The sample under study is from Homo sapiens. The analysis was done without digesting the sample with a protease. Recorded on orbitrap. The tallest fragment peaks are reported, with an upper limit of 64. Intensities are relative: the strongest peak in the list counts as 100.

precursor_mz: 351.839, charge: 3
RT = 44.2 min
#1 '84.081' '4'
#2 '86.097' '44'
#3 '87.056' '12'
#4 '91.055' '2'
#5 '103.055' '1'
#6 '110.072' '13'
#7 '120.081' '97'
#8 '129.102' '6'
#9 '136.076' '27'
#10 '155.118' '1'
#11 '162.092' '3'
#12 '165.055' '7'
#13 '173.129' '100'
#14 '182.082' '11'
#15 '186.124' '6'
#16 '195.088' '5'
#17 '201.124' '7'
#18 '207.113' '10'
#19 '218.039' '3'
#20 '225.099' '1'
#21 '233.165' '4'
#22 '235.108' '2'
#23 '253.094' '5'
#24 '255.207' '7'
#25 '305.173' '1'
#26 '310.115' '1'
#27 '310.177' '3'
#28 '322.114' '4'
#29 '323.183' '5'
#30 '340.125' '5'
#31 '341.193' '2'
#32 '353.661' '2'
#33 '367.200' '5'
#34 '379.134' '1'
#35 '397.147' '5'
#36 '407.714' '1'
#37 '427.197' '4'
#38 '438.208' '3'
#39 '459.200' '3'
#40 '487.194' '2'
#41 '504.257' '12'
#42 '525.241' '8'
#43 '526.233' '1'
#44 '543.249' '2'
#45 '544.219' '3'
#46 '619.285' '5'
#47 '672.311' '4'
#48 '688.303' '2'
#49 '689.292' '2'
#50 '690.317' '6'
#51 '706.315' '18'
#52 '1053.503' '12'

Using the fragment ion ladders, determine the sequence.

The precursor has m/z 351.839 and charge 3+, which gives a neutral mass of 1052.495 Da.

Stepping through the y ions from the C-terminus, beginning from water plus a proton (19.018):
y1 182.082: +163.064 = Y
y2 310.177: +128.095 = K
y3 367.200: +57.023 = G
y4 504.257: +137.057 = H
y5 619.285: +115.028 = D
y6 706.315: +87.030 = S
Interval from the last y ion to the full peptide (MH+): 347.19 = a stretch of undetermined residues

From these steps alone: (347.19 Da)SDHGKY.

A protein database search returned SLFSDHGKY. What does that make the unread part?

347.19 Da is SLF, whose residues add up to 347.185.
Total: 1052.493 Da calculated, 1052.495 Da from the precursor.

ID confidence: confident
Interpreted peaks:
  182.082 y1+
  310.177 y2+
  367.200 y3+
  504.257 y4+
  619.285 y5+
  706.315 y6+
  353.661 y6++
  427.197 y7++
  201.124 b2+
  688.303 y6-H2O+
  689.292 y6-NH3+
  173.129 a2+
  1053.503 p+
  186.124 int(GK)
  195.088 int(HG)
  207.113 int(FS-CO)
  225.099 int(DH-CO)
  235.108 int(FS)
  253.094 int(DH)
  310.115 int(DHG)
  322.114 int(SDH-H2O)
  323.183 int(HGK)
  340.125 int(SDH)
  397.147 int(SDHG)
  438.208 int(DHGK)
  487.194 int(FSDH)
  84.081 imm. K-NH3
  86.097 imm. L/I
  110.072 imm. H
  120.081 imm. F
  136.076 imm. Y